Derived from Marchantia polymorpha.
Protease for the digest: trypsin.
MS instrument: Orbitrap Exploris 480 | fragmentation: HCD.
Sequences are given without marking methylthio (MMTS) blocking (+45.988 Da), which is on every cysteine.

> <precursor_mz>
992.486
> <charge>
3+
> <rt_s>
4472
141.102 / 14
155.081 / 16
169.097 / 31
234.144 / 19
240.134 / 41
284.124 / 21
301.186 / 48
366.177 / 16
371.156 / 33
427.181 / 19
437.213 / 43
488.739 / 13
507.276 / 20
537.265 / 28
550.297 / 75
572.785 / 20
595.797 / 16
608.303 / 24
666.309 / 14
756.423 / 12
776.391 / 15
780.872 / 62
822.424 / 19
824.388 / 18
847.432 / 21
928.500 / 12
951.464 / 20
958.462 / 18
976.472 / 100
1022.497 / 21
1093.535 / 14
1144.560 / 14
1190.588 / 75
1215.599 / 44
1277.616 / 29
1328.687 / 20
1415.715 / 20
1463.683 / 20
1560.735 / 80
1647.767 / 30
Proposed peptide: EVHALPEAEPAAISPGESPAAESEVSSVSK
Reliability: firm, 98%
PTMs: none
Molecular formula: C127H203N33O49
Monoisotopic mass: 2974.4407 Da
Intensity explained: 93%
Cleavages seen: 20 of 29
Protein match: Uncharacterized protein (MARPO_0081s0068, A0A2R6WKH0)
Position in protein: 2961-2990
Observed mass: 2974.436 Da
Marked peaks: int PA-CO = 141.102, int PG = 155.081, int PA = 169.097, y2+ = 234.144, int PAA = 240.134, int PGE = 284.124, b3+ = 366.177, int SPGE = 371.156, int PEAE = 427.181, b4+ = 437.213, b9++ = 488.739, y5+ = 507.276, b10++ = 537.265, b5+ = 550.297, b11++ = 572.785, y12++ = 595.797, b12++ = 608.303, b7+ = 776.391, y16++ = 780.872, y8+ = 822.424, y17++ = 824.388, b8+ = 847.432, y9+ = 951.464, b9-H2O+ = 958.462, b9+ = 976.472, y10+ = 1022.497, y11+ = 1093.535, b11+ = 1144.560, y12+ = 1190.588, b12+ = 1215.599, y13+ = 1277.616, b13+ = 1328.687, b14+ = 1415.715, y15+ = 1463.683, y16+ = 1560.735, y17+ = 1647.767